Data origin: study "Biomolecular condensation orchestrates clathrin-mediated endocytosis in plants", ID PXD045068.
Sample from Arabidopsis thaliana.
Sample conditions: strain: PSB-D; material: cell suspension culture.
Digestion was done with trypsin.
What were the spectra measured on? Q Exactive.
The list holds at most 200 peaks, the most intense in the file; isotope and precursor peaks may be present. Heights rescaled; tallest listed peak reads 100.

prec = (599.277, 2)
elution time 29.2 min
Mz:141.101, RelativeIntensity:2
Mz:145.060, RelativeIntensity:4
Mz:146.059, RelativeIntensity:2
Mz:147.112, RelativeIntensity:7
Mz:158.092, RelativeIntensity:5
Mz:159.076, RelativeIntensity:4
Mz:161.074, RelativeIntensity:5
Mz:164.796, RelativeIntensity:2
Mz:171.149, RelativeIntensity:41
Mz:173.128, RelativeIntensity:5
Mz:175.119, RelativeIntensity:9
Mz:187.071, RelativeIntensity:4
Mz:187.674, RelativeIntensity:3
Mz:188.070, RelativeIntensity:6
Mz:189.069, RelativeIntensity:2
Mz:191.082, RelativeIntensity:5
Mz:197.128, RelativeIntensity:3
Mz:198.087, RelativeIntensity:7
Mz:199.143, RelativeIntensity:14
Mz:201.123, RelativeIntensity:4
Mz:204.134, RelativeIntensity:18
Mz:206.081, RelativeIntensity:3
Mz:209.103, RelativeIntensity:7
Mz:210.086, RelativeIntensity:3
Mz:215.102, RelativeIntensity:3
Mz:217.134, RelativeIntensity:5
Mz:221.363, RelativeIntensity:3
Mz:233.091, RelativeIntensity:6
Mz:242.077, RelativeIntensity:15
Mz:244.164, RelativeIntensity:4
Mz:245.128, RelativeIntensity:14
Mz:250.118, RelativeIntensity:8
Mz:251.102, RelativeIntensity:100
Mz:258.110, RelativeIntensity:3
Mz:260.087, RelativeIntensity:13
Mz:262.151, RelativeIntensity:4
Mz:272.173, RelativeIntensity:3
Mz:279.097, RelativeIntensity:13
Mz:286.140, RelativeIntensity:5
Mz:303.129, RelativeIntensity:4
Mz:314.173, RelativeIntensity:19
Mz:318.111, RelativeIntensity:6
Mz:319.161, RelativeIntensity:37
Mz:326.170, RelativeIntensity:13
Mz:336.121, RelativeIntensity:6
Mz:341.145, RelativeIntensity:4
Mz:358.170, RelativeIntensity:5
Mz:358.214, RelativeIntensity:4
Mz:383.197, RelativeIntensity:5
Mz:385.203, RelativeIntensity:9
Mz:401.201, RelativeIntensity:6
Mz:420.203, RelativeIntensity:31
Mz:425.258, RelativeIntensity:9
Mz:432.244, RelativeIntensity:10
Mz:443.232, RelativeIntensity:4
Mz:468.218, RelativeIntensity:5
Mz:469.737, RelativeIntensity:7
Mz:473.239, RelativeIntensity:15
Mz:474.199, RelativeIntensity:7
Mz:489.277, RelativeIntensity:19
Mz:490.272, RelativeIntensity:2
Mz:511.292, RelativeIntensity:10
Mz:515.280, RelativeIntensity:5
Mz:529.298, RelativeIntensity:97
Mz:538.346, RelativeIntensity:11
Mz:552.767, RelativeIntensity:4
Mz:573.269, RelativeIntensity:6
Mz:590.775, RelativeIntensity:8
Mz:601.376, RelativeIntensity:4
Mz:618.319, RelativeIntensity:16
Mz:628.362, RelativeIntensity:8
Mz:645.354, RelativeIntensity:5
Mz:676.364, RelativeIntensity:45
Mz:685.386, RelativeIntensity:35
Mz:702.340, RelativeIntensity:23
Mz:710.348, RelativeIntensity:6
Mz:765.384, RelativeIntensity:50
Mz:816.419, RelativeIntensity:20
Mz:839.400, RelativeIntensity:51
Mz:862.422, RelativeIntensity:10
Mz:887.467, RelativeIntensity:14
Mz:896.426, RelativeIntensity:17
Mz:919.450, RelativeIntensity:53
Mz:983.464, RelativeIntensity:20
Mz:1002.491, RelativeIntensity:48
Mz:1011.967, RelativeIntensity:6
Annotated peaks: y1 = 147.112, y2 = 204.134, a2 = 251.102, b2 = 279.097, int(IDG) = 286.140, b3-H2O = 318.111, y3 = 319.161, b3 = 336.121, int(GGEP) = 341.145, int(PFI) = 358.214, y4 = 432.244, int(PFID) = 473.239, y6 = 676.364, y8 = 862.422, y9 = 919.450
Possible identities:
* DYGGEPFIDGK 75%
* DYGGEPFLDGK 20%
These differ only by I and L, which have the same mass.